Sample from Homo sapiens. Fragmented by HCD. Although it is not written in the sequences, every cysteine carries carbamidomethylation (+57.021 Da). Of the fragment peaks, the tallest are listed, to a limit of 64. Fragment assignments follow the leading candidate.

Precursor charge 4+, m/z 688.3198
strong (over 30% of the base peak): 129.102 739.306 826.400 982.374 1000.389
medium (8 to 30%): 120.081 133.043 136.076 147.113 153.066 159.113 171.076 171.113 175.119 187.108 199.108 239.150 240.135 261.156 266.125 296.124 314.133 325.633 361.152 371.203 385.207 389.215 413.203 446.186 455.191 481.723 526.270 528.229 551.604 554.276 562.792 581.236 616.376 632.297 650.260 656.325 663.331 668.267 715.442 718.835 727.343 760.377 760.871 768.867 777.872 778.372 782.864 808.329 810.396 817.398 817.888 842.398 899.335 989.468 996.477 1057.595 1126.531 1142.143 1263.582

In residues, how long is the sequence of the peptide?
Number of residues: 23.

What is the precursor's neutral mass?
2749.250 Da, obtained as 4 × (m/z − 1.00728).

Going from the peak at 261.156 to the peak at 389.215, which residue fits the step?
The difference is 128.059, which corresponds to glutamine (Q), residue mass 128.059.

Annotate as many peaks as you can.
immonium F 120.08, immonium C(cam) 133.04, internal-PT-CO 171.11, internal-PT 199.11, y2 261.16, internal-HQ 266.13, internal-PTD-H2O 296.12, internal-PTD 314.13, internal-CTV 361.15, y3-H2O 371.20, y3 389.22, internal-VPTD 413.20, y4 526.27, internal-PTDVD 528.23, y8-NH3^2+ 554.28, y8^2+ 562.79, b5 581.24, b6-H2O 650.26, internal-PTDVDK 656.33, y5 663.33, b6 668.27, y11-NH3^2+ 718.84, y11^2+ 727.34, b7 739.31, y12-H2O^2+ 768.87, y12^2+ 777.87, y12^2+ iso1 778.37, y6 810.40, y13-H2O^2+ 817.40, y13-NH3^2+ 817.89, y13^2+ 826.40, b8 899.34, b9-H2O 982.37, y7 996.48, b9 1000.39

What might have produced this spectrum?
PPPCESACTVPTDVDKWFHHQKN
Est. probability: 99%

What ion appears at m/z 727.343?
For m/z 727.343, the assignment is y11^2+: the last 11 residues (DVDKWFHHQKN), charge 2+.

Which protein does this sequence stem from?
Inorganic pyrophosphatase (PPA1, Q15181), residues 267 to 289.

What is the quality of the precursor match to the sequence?
From the calculated m/z, 688.3167, an error of +4.5 ppm follows.